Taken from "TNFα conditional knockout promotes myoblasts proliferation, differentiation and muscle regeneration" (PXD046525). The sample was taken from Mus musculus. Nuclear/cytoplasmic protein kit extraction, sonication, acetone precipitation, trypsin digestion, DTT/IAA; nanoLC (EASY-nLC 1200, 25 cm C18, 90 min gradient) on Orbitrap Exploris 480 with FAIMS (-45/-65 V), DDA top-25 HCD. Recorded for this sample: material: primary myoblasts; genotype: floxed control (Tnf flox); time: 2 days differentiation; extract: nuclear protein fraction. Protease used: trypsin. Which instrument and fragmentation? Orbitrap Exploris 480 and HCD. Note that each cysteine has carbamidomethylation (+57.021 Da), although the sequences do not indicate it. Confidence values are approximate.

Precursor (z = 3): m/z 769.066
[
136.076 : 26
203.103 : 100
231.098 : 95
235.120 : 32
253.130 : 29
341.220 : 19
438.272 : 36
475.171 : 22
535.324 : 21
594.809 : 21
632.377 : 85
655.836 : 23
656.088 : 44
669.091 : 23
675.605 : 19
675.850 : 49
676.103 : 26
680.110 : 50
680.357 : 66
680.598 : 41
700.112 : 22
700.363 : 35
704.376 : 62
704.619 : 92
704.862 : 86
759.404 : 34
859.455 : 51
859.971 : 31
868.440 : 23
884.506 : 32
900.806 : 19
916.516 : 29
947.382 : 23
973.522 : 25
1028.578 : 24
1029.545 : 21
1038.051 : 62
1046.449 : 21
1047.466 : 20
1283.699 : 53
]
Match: TEEDLSLPHPSAPEGLPPPPPK, probability 0.99
Calculated monoisotopic mass: 2304.1638 Da
Protein: Xin actin-binding repeat-containing protein 1 (Xirp1, O70373)
Precursor neutral mass: 2304.176 Da
Order taken from the database: T1-E2, L5-L7, P8-H9, P10-A12, P13-L16, P20-K22
Annotation:
341.22	y3
438.27	y4
535.32	y5
632.38	y6
1028.58	y10
1283.70	y13
759.40	y15++
973.52	y19++
1038.05	y20++
231.10	b2
475.17	b4
203.10	a2
235.12	int(PH)